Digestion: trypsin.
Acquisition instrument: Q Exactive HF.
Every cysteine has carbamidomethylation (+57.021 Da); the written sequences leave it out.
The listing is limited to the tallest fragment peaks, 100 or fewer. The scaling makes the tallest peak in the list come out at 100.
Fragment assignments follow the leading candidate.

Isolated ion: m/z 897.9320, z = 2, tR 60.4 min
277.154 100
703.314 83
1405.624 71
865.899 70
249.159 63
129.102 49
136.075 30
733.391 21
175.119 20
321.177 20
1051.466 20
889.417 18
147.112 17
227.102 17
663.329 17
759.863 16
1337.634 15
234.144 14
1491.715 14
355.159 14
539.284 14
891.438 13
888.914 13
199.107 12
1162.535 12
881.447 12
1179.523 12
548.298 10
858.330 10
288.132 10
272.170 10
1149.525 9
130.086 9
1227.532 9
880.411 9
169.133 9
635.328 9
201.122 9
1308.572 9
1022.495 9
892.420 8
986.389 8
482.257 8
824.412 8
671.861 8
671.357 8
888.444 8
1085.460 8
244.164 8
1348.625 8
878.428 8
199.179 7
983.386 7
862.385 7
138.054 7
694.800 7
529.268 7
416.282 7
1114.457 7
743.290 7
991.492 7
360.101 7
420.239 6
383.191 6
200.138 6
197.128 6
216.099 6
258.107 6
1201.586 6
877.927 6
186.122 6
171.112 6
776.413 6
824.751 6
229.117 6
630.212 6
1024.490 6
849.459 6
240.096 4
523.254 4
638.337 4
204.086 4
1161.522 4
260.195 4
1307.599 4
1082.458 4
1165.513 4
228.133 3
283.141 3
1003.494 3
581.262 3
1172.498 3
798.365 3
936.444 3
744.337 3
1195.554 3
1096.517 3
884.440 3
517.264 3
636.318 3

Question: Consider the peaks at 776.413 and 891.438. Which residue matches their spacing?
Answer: Observed difference: 115.025. Matching residue: aspartate (D). Residue mass: 115.027.

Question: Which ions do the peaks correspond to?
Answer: y1-H2O = 129.10 | y1-NH3 = 130.09 | Imm-Y = 136.08 | y1 = 147.11 | internal-PE-CO = 199.11 | internal-QV-CO = 200.14 | internal-DI-CO = 201.12 | internal-PE = 227.10 | internal-QV = 228.13 | internal-DI = 229.12 | y2 = 234.14 | internal-EQ-H2O = 240.10 | a2 = 249.16 | internal-EQ = 258.11 | b2 = 277.15 | y3 = 321.18 | internal-PEQ = 355.16 | y5 = 548.30 | y10-H2O++ = 581.26 | internal-PEQCD = 630.21 | y6 = 663.33 | y12-NH3++ = 694.80 | y12++ = 703.31 | y13++ = 759.86 | y7 = 776.41 | parent-NH3++ = 889.42 | y8 = 891.44 | y9 = 1051.47 | y10-H2O = 1161.52 | y10 = 1179.52 | y11 = 1308.57 | y12 = 1405.62

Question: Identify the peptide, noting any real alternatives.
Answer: YLIPEQCDIDQVSSK (confidence 0.99)